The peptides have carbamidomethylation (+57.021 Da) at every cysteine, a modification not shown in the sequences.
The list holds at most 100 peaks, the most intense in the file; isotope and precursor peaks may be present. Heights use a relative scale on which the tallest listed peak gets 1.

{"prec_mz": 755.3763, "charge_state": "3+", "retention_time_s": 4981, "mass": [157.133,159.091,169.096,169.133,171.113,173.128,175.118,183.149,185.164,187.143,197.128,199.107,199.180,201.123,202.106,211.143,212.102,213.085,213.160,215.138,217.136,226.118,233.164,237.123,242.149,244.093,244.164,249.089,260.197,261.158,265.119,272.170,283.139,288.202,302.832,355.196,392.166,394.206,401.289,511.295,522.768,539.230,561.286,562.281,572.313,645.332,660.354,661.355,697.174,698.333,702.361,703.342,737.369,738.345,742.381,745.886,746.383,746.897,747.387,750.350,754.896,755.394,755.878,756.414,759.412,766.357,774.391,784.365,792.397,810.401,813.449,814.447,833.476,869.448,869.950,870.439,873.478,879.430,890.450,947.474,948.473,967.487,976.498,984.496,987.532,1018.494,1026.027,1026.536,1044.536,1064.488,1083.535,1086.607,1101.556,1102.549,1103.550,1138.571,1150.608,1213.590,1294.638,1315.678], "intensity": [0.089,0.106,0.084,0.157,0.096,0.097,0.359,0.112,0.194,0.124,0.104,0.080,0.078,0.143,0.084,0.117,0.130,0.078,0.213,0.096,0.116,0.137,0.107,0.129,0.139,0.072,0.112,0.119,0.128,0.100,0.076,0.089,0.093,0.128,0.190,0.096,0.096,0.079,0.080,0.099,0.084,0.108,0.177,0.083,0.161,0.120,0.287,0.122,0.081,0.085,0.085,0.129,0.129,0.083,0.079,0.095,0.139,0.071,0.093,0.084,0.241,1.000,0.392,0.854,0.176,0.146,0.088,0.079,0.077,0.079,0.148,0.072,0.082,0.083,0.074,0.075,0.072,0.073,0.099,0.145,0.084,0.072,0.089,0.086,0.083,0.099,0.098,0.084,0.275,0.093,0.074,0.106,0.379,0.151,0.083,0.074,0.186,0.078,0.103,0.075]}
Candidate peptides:
1. IMM[Oxidation]FIGGPATQGPGMVVGDELK	fair, 70%
2. IM[Oxidation]MFIGGPATQGPGMVVGDELK	speculative, 30%
Organism: Mus musculus
Neutral mass: 2263.107 Da
Identified fragments for the first candidate: 212.102 (GGP internal) | 217.136 (a2) | 226.118 (GPA internal) | 260.197 (y2) | 283.139 (QGP internal) | 392.166 (b3) | 522.768 (y10++) | 539.230 (b4) | 561.286 (y5) | 660.354 (y6) | 661.355 (y6 iso1) | 702.361 (b7-CH4SO) | 742.381 (y7-NH3) | 759.412 (y7) | 766.357 (b7) | 890.450 (y8) | 947.474 (y9) | 948.473 (y9 iso1) | 1044.536 (y10) | 1083.535 (y11-H2O) | 1101.556 (y11)

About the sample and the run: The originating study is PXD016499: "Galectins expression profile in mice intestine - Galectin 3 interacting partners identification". Sampled organism(s): Mus musculus. Sample details: strain: C57BL/6; material: jejunum enterocytes. Protein cleavage by trypsin. Fragmentation | HCD.